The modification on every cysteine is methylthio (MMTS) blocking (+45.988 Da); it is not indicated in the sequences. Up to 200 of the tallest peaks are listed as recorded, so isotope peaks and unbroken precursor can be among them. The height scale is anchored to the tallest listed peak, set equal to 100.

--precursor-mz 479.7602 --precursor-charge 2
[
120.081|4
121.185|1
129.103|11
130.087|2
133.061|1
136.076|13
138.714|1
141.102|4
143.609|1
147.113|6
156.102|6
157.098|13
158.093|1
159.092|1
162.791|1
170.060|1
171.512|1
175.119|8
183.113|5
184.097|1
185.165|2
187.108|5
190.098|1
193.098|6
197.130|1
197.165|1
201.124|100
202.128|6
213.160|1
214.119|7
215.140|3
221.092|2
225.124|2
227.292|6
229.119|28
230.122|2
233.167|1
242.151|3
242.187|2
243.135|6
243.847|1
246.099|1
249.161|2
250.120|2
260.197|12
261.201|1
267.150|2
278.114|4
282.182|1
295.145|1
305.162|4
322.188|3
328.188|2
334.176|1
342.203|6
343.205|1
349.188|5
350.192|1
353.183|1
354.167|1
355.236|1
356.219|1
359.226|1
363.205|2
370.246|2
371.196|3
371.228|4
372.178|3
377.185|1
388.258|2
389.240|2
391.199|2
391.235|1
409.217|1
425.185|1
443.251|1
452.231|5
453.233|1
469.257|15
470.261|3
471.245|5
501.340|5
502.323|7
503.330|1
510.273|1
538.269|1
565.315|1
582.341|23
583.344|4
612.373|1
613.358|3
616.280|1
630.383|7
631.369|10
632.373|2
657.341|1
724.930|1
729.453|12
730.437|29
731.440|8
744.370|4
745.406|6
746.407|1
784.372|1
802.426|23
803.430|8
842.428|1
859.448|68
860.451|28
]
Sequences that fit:
* VGGYIFFR - confident, 98%
Molecular formula: C48H67N11O10
Calculated monoisotopic mass: 957.5072 Da
Precursor error: -1.4 ppm
Share of listed intensity explained: 43%
Bonds covered: 7 of 7
Residues the ladder does not order: none
Peak labels:
ion	m/z
y7	859.45
y7 13C	860.45
y6	802.43
y4	582.34
y3	469.26
immonium Y	136.08
b2	157.10
a2	129.10
y6 13C	803.43
y1	175.12
b3	214.12
y5	745.41
precursor-NH3++	471.25
a4	349.19
y3-NH3	452.23
internal GGY	278.11
y4 13C	583.34
y2-NH3	305.16
immonium F	120.08
y3 13C	470.26
y2	322.19
internal GGYI	391.20
y5 13C	746.41
y1-NH3	158.09
a4 13C	350.19
y3-NH3 13C	453.23
internal GYI	334.18
y4-NH3	565.32
b4	377.19
y7-NH3	842.43

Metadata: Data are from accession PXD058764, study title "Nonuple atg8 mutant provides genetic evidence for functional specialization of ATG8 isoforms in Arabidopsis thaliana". The sample was obtained from Arabidopsis thaliana. Experimental condition: strain: Col-0; material: seedlings, 7-day-old; extract: streptavidin pull-down of biotinylated proteins, on-bead trypsin digest. Protease for the digest: trypsin. Instrument used: Orbitrap Exploris 480. Fragmentation used: HCD.